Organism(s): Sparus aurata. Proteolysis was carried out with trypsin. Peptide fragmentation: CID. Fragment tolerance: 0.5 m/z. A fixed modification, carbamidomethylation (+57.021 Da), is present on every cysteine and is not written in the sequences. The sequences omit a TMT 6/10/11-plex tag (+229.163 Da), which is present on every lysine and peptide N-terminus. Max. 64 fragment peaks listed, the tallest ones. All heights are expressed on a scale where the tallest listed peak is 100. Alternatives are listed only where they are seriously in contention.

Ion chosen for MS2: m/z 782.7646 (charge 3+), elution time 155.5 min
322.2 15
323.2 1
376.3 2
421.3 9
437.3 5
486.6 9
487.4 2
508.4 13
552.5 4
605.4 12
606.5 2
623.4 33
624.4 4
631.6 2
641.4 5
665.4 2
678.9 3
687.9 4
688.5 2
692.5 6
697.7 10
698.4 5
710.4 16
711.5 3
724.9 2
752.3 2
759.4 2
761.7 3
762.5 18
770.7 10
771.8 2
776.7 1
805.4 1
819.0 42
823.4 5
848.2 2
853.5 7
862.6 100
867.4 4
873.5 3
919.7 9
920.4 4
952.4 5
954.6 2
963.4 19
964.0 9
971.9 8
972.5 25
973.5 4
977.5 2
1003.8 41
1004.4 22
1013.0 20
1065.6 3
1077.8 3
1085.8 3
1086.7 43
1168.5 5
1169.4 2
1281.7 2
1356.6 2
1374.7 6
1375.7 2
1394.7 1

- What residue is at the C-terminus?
  Arginine, i.e. R.

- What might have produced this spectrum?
  ASGSVQGGVPVLLELSDSVFR
Confidence: 0.99

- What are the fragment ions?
  y2 at 322.2; y3 at 421.3; y4 at 508.4; y5-H2O at 605.4; y5-H2O isotope at 606.5; y5 at 623.4; y5 isotope at 624.4; b12^2 at 641.4; y12-H2O^2 at 678.9; y12^2 at 687.9; y6-H2O at 692.5; b13^2 at 697.7; y6 at 710.4; y6 isotope at 711.5; b6 at 759.4; b14^2 at 762.5; b15^2 at 819.0; y7 at 823.4; b16-H2O^2 at 853.5; b16^2 at 862.6; b8 at 873.5; y8 at 952.4; b18^2 at 963.4; b9 at 972.5; b9 isotope at 973.5; b19^2 at 1013.0; y9 at 1065.6; b20^2 at 1086.7; b12 at 1281.7; y12 at 1374.7; y12 isotope at 1375.7

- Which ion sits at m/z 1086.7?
  m/z 1086.7 is due to b20^2, that is, the first 20 residues (ASGSVQGGVPVLLELSDSVF), charge 2+.